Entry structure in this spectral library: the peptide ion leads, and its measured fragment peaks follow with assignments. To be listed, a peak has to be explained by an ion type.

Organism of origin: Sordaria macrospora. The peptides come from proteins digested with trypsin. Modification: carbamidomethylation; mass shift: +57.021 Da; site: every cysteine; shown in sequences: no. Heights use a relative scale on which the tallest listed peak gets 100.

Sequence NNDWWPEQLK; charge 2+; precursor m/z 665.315
129.102	4	y_1-H2O
130.086	4	y_1-NH3
147.113	5	y_1
159.092	20	imm. W
212.066	17	b_2-NH3
227.102	4	int. PE
229.093	28	b_2
260.196	5	y_2
274.118	2	int. DW-CO
302.114	2	int. DW
326.108	2	b_3-H2O
327.094	11	b_3-NH3
344.120	30	b_3
355.161	25	int. PEQ
370.242	4	y_3-H2O
371.227	3	y_3-NH3
388.255	7	y_3
416.157	3	int. NDW
468.244	11	int. PEQL
499.288	2	y_4-H2O
502.203	4	a_4
513.174	6	b_4-NH3
517.296	5	y_4
530.199	8	b_4
541.242	2	int. WPEQ
596.339	2	y_5-H2O
597.319	1	y_5-NH3
614.350	100	y_5
716.276	2	b_5
783.397	2	y_6-NH3
800.428	42	y_6
969.483	1	y_7-NH3
986.512	14	y_7
1101.542	9	y_8
Probability correct: 99%

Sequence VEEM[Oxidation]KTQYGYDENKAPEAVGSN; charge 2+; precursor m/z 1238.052
227.102	13	int. PE
229.119	9	b_2
276.139	10	int. M[Oxidation]K
298.139	24	int. APE
358.165	12	b_3
376.184	8	y_4
397.209	26	int. PEAV
447.220	13	y_5
505.200	10	b_4
633.291	14	b_5
655.305	7	y_7-H2O
656.292	22	y_7-NH3
670.344	9	b_6-CH4SO
673.315	100	y_7
734.349	12	b_6
744.351	24	y_8
862.400	22	b_7
872.457	6	y_9
961.462	8	b_8-CH4SO
1025.449	16	b_8
1097.502	8	y_11-H2O
1115.524	14	y_11
1229.548	17	prec-NH3²⁺
1360.573	15	b_11
1393.610	6	y_13
1433.623	13	y_14-NH3
1450.652	17	y_14
1613.702	8	y_15
1731.761	10	b_14
1784.789	20	b_15-H2O
1802.773	23	b_15
1842.807	20	y_17
2035.927	13	b_18-CH4SO
2099.928	20	b_18
2117.958	11	y_19
Probability correct: 99%

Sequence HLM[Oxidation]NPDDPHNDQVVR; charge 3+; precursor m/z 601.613
175.119	18	y_1
223.155	16	a_2
251.150	27	b_2
501.317	17	y_4
616.340	16	y_5
730.386	67	y_6
775.338	22	b_7-CH4SO
839.336	26	b_7
867.445	41	y_7
964.507	100	y_8
Probability correct: 99%

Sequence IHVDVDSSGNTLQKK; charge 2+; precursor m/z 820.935
129.102	13	y_1-H2O
147.113	4	y_1
209.139	6	int. HV-CO
223.155	15	a_2
237.135	9	int. HV
251.151	100	b_2
257.162	3	int. QK
257.199	3	y_2-H2O
275.208	10	y_2
332.209	2	b_3-H2O
350.219	40	b_3
352.161	5	int. HVD
385.253	2	y_3-H2O
386.242	4	y_3-NH3
403.266	7	y_3
451.231	4	int. HVDV
465.245	17	b_4
516.349	6	y_4
536.317	6	a_5
554.262	1	b_11-H2O²⁺
563.264	1	b_11²⁺
564.313	13	b_5
617.402	4	y_5
679.340	9	b_6
695.862	9	y_13²⁺
764.391	40	y_14²⁺
766.371	2	b_7
788.467	6	y_7
811.922	8	prec-H2O²⁺
812.414	3	prec-NH3²⁺
944.520	1	y_9-H2O
962.527	25	y_9
1024.469	3	b_10
1077.555	33	y_10
1107.507	3	b_11-H2O
1125.510	6	b_11
1176.615	24	y_11
1220.589	2	b_12-H2O
1238.603	6	b_12
1273.640	4	y_12-H2O
1274.624	4	y_12-NH3
1291.644	53	y_12
1366.666	9	b_13
1372.706	5	y_13-H2O
1373.688	4	y_13-NH3
1390.710	81	y_13
1509.768	5	y_14-H2O
Probability correct: 99%

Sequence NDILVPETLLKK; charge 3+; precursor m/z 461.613
129.102	7	y_1-H2O
130.086	2	y_1-NH3
147.113	6	y_1
185.165	13	int. LV-CO
199.108	3	int. PE-CO
199.180	6	int. IL-CO
201.123	4	int. DI-CO
202.082	6	a_2
213.050	2	b_2-NH3
213.160	4	int. LV
227.103	6	int. PE
227.175	12	int. IL
229.118	5	int. DI
230.077	14	b_2
242.185	3	int. LK
275.207	3	y_2
326.133	2	b_3-NH3
328.150	4	int. PET
342.204	3	int. DIL
343.161	11	b_3
388.292	5	y_3
405.758	5	y_7-H2O²⁺
441.234	5	int. PETL
456.246	3	b_4
501.377	4	y_4
554.319	5	int. PETLL
602.424	10	y_5
682.414	3	int. PETLLK
731.467	7	y_6
810.505	3	y_7-H2O
828.519	100	y_7
927.586	10	y_8
1040.677	2	y_9
Probability correct: 99%